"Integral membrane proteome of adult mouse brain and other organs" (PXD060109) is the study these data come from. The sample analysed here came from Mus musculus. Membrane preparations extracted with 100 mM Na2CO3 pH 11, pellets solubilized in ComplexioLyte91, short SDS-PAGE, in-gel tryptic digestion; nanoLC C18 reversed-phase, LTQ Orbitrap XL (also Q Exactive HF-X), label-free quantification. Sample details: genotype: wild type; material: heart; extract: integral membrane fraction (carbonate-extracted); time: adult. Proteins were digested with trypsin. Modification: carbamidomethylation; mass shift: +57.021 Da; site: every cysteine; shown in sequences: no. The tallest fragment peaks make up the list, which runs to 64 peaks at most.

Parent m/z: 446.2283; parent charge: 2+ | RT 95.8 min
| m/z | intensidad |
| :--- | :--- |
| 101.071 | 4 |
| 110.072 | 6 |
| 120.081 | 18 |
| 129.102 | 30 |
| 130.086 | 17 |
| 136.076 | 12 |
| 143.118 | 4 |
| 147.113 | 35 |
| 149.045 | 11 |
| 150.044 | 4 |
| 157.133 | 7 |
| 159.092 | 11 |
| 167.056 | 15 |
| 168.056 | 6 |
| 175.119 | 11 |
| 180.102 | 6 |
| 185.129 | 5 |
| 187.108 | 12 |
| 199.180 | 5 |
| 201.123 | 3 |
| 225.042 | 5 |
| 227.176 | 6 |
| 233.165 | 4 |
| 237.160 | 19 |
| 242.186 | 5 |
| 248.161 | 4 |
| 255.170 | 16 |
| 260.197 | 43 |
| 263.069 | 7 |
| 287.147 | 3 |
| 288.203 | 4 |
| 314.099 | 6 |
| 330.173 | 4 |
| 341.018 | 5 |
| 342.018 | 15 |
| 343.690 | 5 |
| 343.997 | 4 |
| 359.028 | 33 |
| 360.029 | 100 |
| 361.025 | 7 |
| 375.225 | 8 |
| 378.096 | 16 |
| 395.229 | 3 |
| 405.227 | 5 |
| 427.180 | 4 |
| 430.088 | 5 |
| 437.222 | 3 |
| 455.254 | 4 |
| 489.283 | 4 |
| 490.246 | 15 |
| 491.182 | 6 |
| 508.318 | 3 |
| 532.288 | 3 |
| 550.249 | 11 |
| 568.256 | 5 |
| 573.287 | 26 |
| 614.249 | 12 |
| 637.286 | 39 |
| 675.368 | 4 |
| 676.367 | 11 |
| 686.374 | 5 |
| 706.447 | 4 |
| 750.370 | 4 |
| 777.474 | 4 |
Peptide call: (+27.99)-LLM(+15.99)DDLK
Estimated confidence: probable, 85%
Chemical formula: C38H66N8O14S
Calculated monoisotopic mass: 890.4419 Da
Error: +0.1 ppm
Bonds covered: 6 of 6
Source protein: Long-chain-fatty-acid--CoA ligase 1 (Acsl1, P41216)
Protein positions: 351-357
Order taken from the database: none
Marked peaks:
- 129.102: y1-H2O
- 130.086: y1-NH3
- 147.113: y1
- 227.176: a2
- 237.160: b2-H2O
- 242.186: y2-H2O
- 255.170: b2
- 260.197: y2
- 375.225: y3
- 378.096: int. M(+15.99)DD
- 437.222: prec-H2O++
- 490.246: y4
- 491.182: int. LM(+15.99)DD
- 573.287: y5-CH4SO
- 614.249: b5-H2O
- 637.286: y5
- 686.374: y6-CH4SO
- 750.370: y6